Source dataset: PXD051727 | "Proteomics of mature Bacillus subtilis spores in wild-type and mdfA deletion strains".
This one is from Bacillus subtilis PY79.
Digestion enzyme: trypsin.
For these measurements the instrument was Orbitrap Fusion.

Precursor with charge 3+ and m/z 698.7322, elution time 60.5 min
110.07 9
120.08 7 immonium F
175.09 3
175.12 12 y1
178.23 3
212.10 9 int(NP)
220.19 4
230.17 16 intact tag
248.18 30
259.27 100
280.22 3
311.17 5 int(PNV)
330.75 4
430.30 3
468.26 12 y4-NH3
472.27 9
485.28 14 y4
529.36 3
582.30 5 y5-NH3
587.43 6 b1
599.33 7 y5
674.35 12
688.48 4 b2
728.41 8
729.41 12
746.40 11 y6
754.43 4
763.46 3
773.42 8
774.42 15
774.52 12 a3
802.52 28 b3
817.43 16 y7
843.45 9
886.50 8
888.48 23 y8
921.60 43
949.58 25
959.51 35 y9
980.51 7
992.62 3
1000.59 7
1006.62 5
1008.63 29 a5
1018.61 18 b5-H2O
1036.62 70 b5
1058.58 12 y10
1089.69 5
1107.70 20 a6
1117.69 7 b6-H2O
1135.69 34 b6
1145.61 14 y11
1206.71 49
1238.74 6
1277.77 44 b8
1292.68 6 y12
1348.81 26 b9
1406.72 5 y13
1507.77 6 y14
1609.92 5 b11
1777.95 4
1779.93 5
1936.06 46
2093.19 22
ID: (+229.16)-K(+229.16)TNFSVAAAFNPNVR - 0.99
Theoretical neutral mass: 2093.1788 Da; Backbone bonds with an ion: 12 of 14; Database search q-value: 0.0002; From protein: Bifunctional homocysteine S-methyltransferase/5,10-methylenetetrahydrofolate reductase (yitJ, O06745); Location: 456-470